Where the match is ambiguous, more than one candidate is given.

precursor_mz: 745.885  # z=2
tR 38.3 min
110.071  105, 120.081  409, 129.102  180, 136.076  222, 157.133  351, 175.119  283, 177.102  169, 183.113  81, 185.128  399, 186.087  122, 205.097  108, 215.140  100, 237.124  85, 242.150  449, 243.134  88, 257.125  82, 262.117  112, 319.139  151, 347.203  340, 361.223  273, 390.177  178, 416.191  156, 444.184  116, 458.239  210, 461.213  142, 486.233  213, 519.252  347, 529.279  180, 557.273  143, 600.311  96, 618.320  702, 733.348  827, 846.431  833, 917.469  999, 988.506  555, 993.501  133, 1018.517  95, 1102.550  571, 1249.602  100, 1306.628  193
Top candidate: LAGFNAAIDVGDTAR (very strong)
PTMs: none
Calculated monoisotopic mass: 1489.7525 Da
Explained intensity: 79%
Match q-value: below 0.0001
Observed mass: 1489.755 Da
Fragment annotation: {"imm. F": 120.081, "a2": 157.133, "y1": 175.119, "internal-GF-CO": 177.102, "b2": 185.128, "internal-NA": 186.087, "internal-GF": 205.097, "b3": 242.150, "internal-NAA": 257.125, "internal-FN": 262.117, "internal-GFN": 319.139, "y3": 347.203, "internal-AGFN": 390.177, "b5-NH3": 486.233, "y5": 519.252, "b6-NH3": 557.273, "y6-H2O": 600.311, "y6": 618.320, "y7": 733.348, "y8": 846.431, "y9": 917.469, "y10": 988.506, "y11": 1102.550, "y13": 1306.628}

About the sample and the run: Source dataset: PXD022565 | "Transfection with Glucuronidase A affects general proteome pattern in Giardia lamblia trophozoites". The analysed material came from Giardia duodenalis assemblage B. Experimental condition: strain: WBC6; material: trophozoites; genotype: wild type (untransfected); medium: modified TYI-S-33. Protein digestion was performed with trypsin. Spectra from Q Exactive HF, fragmentation method HCD.